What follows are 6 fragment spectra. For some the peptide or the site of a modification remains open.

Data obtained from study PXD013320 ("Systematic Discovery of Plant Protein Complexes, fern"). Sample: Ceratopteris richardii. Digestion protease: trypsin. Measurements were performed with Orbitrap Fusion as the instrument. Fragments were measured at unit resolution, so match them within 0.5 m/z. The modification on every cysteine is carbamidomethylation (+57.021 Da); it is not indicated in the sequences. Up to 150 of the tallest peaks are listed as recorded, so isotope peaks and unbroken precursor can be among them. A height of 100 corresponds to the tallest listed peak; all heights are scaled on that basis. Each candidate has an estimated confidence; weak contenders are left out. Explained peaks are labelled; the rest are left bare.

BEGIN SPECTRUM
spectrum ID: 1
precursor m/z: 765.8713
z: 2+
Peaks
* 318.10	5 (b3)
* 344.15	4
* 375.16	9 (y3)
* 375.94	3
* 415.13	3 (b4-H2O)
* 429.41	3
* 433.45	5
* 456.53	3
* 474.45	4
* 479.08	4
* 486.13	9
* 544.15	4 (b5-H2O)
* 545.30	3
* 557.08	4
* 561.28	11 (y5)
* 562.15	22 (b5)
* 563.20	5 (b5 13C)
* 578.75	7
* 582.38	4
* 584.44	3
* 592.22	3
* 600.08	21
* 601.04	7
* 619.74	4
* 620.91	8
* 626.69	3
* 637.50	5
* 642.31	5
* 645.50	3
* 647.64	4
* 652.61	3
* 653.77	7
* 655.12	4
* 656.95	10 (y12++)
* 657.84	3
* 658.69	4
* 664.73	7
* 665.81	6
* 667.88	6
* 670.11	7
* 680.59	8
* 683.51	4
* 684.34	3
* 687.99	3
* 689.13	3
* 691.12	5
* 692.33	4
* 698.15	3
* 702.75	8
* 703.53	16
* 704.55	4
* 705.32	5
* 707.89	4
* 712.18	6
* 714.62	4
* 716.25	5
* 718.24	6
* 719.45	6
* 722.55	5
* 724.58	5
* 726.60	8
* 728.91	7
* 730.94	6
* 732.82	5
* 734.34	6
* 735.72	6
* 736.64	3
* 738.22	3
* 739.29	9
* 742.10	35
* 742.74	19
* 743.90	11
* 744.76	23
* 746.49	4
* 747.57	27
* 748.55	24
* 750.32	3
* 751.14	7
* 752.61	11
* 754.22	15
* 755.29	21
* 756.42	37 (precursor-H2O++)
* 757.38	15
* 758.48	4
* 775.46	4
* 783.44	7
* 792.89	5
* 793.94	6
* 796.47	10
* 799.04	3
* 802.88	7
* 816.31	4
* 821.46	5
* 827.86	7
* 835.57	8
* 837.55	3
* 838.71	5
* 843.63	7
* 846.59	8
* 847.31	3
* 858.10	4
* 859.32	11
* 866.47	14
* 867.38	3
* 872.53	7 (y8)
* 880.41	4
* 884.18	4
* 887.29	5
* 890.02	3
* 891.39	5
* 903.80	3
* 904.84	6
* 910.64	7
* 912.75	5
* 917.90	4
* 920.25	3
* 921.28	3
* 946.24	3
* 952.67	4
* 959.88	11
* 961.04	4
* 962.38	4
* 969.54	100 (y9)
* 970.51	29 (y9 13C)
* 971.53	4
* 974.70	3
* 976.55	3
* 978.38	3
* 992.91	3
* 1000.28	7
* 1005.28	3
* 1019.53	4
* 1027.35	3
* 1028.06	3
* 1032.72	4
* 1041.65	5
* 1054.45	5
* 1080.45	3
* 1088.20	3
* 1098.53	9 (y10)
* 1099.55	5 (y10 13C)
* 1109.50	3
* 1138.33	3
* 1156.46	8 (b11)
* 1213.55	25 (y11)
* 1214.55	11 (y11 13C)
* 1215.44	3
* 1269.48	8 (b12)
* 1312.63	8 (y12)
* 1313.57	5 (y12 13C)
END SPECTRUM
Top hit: SMVDEPDPVSVIDK (secure, 99%)

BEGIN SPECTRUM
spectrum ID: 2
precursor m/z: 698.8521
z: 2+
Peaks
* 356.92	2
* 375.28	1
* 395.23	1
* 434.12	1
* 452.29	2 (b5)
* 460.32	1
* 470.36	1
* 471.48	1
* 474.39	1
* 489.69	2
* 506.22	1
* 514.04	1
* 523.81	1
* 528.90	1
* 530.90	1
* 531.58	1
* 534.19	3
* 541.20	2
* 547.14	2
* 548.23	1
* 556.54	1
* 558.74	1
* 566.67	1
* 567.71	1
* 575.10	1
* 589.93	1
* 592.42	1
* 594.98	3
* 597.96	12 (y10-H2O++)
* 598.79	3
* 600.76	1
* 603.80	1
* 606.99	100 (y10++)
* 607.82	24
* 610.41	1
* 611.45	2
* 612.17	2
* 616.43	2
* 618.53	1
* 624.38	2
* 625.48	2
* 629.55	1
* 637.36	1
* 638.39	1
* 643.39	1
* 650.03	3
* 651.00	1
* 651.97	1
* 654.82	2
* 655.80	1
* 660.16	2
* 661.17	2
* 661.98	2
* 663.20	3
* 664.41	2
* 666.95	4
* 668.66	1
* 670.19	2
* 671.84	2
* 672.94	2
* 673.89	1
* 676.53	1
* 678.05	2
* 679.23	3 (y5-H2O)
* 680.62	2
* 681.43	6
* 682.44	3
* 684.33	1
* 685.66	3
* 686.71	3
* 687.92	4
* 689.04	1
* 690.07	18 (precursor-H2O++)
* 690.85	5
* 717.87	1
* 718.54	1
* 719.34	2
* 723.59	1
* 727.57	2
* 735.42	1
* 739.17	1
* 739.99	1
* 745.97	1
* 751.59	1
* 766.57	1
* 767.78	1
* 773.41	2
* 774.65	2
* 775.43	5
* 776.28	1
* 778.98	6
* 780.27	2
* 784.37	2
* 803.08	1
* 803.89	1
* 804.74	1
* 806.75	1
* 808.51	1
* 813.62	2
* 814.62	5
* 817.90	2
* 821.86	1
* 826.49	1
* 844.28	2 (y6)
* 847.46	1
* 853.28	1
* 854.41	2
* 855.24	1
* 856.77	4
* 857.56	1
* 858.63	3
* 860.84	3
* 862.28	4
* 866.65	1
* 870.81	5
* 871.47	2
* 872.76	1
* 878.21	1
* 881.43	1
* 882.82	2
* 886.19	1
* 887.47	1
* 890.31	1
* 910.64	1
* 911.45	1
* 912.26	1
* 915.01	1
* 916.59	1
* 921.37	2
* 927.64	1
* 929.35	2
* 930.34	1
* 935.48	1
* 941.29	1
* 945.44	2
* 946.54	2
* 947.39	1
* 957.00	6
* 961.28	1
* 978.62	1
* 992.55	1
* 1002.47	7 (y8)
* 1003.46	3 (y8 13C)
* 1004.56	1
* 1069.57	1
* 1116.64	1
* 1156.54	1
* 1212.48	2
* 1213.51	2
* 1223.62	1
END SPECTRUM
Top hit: ALPLGTFM(+15.99)DM(+15.99)LR (probable, 95%)

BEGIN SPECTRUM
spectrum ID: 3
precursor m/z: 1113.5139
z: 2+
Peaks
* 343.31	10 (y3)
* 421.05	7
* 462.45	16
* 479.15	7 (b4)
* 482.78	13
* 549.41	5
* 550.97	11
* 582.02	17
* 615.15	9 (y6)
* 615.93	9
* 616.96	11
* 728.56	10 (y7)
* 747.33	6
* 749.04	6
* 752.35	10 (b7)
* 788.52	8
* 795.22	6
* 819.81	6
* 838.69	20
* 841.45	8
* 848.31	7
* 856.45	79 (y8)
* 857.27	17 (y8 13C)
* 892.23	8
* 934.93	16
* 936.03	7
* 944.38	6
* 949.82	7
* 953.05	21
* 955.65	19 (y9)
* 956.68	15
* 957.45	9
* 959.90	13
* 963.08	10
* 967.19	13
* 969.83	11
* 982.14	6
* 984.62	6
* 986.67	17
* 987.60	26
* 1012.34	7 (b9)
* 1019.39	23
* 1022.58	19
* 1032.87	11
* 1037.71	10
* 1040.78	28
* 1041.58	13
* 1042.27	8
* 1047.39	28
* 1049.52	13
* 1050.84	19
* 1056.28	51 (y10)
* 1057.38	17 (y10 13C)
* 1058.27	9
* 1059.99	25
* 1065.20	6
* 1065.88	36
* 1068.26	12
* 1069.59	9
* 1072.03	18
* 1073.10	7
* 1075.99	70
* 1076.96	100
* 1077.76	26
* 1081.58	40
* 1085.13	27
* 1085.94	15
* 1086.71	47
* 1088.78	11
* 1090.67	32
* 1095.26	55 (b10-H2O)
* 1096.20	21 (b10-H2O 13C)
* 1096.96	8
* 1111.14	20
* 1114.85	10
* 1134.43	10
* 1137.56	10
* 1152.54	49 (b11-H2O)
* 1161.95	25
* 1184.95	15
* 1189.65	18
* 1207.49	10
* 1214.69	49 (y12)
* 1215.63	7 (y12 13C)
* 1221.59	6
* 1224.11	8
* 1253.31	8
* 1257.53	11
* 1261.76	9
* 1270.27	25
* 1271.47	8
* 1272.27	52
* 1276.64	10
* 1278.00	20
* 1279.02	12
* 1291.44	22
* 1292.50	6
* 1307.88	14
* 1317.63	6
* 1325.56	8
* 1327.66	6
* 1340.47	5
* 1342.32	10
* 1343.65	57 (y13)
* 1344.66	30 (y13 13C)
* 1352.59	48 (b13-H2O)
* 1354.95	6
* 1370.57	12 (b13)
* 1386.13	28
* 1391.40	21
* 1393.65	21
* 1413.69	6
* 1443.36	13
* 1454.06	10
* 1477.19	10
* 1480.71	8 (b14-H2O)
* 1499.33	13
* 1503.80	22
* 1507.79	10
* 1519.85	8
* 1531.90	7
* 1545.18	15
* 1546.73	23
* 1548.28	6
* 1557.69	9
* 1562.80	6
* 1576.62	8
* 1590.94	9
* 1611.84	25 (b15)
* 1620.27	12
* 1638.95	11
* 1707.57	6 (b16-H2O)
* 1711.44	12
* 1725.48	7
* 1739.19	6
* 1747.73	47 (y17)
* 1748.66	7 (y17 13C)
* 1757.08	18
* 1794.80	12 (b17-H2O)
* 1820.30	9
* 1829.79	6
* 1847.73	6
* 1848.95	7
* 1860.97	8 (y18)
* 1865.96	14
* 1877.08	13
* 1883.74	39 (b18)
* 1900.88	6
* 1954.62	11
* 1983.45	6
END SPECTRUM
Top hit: AM(+15.99)M(+15.99)ISDAMETGTVQINSAPAR (favoured, 75%); AMM(+15.99)ISDAM(+15.99)ETGTVQINSAPAR (outside chance, 15%); AM(+15.99)MISDAM(+15.99)ETGTVQINSAPAR (outside chance, 10%)
Too few site-determining ions to place the modification firmly.

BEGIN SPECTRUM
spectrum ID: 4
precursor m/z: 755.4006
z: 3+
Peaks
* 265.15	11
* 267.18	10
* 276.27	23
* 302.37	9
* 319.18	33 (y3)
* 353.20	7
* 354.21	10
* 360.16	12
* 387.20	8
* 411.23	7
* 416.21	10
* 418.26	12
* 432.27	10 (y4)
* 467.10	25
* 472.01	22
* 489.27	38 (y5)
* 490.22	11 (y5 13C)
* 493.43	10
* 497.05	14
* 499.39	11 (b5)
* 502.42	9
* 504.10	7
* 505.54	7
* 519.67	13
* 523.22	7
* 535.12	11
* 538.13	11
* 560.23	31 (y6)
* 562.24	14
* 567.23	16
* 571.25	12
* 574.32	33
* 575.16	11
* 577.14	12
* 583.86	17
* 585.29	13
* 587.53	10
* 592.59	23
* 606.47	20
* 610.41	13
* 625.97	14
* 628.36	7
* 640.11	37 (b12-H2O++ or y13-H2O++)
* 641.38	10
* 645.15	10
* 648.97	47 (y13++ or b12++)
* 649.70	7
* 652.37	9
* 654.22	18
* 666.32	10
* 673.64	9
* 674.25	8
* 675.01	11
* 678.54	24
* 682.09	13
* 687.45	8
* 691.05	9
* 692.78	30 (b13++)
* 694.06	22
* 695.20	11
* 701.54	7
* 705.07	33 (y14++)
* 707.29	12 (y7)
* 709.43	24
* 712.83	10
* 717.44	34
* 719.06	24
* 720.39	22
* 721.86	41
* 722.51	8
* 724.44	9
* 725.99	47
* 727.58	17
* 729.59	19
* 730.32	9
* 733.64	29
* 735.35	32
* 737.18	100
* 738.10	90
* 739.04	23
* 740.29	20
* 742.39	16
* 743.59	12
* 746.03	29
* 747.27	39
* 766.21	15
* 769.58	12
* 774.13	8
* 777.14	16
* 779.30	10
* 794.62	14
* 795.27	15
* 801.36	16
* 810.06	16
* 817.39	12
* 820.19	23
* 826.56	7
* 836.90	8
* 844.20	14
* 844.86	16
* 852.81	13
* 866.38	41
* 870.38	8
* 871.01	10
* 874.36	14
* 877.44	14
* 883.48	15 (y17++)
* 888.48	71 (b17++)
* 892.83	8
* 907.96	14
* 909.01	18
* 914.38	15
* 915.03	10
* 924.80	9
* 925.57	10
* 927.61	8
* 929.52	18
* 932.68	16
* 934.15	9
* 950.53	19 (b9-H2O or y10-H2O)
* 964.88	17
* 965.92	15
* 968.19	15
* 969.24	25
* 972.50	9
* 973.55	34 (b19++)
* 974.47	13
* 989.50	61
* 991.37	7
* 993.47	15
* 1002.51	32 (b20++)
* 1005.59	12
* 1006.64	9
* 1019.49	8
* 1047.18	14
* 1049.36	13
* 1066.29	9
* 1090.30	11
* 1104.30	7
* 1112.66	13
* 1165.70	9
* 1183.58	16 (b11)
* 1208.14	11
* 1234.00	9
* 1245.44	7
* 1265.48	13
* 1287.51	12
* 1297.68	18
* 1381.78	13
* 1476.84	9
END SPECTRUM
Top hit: TGNLLQVEINTISSSFAGLGSR (probable, 90%)

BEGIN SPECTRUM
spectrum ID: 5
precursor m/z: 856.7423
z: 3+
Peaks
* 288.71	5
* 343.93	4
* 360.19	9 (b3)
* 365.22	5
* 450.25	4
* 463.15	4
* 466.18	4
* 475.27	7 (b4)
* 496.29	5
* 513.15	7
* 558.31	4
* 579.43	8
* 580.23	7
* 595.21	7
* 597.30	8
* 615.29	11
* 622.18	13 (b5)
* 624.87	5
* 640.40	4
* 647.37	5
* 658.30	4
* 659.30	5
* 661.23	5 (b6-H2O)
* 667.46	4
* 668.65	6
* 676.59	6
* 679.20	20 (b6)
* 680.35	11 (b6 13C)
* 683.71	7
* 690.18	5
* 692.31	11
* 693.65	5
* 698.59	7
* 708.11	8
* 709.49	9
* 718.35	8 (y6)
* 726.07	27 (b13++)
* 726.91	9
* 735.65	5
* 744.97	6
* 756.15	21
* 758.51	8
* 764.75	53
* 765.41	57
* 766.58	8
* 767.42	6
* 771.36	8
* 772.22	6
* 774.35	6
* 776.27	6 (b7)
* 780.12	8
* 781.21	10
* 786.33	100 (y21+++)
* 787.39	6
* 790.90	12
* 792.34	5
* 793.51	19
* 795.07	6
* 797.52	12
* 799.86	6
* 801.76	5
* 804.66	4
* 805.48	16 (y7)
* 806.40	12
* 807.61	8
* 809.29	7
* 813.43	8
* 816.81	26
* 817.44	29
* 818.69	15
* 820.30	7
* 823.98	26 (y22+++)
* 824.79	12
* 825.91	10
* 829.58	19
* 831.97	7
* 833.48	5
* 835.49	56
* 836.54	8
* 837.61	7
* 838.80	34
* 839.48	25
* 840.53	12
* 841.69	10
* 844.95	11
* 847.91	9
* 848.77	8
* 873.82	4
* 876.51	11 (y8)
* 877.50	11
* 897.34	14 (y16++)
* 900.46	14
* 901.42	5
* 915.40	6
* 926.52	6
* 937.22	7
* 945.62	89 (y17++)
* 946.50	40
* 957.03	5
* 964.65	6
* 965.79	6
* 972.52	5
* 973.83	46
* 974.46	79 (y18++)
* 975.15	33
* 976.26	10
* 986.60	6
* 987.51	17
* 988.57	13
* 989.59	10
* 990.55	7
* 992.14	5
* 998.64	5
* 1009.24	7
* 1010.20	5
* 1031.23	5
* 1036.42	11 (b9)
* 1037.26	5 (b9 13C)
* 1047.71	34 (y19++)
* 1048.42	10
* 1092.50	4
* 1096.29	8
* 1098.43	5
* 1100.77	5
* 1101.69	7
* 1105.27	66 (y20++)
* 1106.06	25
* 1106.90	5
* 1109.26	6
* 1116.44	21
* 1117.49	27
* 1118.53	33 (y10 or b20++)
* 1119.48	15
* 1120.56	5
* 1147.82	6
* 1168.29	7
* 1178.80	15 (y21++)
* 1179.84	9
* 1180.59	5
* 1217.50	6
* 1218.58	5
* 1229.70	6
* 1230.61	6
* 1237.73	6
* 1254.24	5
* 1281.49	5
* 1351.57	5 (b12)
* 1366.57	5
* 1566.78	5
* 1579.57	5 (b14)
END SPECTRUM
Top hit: VLM(+15.99)DM(+15.99)GPPYSNNVELASFHTVSK (secure, 99%)

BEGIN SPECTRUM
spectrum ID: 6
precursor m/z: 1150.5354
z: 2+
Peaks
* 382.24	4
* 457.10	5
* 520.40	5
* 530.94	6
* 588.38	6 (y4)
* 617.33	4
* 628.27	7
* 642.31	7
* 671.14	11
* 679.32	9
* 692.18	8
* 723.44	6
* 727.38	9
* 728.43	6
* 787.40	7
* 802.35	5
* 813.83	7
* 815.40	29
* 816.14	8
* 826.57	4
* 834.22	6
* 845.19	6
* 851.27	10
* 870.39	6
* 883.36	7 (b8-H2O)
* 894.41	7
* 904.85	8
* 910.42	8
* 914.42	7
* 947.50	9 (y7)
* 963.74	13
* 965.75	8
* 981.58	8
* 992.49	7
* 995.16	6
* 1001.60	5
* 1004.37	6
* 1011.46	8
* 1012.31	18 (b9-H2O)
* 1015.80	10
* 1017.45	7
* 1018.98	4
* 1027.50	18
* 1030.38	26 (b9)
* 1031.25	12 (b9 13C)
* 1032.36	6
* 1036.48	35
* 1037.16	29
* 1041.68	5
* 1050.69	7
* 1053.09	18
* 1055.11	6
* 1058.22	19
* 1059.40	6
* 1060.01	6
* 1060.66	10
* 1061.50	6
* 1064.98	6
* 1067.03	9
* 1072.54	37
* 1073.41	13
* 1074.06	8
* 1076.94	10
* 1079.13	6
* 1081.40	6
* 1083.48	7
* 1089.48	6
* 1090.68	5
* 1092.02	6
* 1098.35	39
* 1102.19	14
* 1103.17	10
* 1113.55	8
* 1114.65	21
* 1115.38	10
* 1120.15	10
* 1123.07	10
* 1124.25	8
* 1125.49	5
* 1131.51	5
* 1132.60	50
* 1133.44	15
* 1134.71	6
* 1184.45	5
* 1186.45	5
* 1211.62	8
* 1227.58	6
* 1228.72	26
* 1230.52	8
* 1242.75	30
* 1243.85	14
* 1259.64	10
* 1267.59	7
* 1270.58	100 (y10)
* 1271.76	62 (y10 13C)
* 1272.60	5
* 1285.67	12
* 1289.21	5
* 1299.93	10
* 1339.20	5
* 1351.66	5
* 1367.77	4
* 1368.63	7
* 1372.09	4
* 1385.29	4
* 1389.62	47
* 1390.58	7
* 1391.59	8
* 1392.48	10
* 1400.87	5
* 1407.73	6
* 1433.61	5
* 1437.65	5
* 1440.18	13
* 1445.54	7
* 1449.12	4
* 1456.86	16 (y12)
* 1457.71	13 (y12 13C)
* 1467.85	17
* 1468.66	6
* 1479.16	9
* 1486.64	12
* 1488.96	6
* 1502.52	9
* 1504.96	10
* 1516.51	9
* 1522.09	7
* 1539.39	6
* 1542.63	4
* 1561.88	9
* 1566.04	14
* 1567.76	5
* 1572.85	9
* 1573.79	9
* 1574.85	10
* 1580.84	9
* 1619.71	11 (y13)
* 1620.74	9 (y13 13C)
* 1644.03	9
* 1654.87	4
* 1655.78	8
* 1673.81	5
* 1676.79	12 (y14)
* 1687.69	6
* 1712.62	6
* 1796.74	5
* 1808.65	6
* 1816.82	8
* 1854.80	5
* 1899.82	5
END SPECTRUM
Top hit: MFEESGYGEPPEIVFWNLR (secure, 99%)